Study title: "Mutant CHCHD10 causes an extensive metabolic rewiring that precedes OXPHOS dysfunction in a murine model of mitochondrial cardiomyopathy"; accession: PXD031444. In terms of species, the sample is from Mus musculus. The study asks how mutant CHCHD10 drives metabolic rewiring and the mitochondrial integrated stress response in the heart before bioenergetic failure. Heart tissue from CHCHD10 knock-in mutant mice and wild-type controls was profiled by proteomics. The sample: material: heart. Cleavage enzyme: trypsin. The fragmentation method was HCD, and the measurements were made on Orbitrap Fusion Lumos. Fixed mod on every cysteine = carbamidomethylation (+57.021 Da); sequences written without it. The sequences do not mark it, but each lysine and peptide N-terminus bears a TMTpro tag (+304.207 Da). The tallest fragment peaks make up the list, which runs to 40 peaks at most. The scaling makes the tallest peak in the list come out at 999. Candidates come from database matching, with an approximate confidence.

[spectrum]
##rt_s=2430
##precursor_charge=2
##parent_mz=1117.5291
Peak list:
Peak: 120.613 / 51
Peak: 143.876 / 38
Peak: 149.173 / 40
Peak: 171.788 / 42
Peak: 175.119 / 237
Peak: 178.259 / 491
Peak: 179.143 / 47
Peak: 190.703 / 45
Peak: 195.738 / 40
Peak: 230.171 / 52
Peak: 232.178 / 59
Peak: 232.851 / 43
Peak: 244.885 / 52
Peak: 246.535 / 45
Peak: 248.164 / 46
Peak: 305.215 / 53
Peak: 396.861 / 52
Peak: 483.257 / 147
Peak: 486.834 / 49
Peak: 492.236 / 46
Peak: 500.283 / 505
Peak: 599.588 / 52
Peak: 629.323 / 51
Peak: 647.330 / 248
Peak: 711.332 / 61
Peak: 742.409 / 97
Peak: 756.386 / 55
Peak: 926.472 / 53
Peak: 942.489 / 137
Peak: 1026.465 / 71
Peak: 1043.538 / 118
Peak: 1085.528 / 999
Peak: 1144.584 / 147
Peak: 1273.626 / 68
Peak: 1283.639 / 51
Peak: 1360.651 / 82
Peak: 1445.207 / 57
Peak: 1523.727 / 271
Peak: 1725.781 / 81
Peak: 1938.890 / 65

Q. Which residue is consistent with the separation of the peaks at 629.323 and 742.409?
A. The peaks are 113.086 apart, matching leucine or isoleucine (L/I) with residue mass 113.084.

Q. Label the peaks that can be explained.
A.
- y1 +R, 175.119
- y4 +PVE, 500.283
- y5 +E, 629.323
- y6 +I, 742.409
- y8 +AE, 942.489
- y9 +T, 1043.538
- y10 +T, 1144.584
- y11 +E, 1273.626
- y12 +S, 1360.651
- y13 +Y, 1523.727
- y15 +SD, 1725.781
- b4, 711.332
- y4-NH3, 483.257
- b4-CH4SO, 647.330
- b7-CH4SO, 1026.465
- precursor-CH4SO 2+, 1085.528
- intact tag, 305.215

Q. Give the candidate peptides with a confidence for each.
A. GM(ox)SDYSETTAEIEPVER
How sure: 99%
Runners-up: none close

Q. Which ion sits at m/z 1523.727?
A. m/z 1523.727, ion y13, the last 13 residues (YSETTAEIEPVER), charge 1+.

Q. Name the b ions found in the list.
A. b4.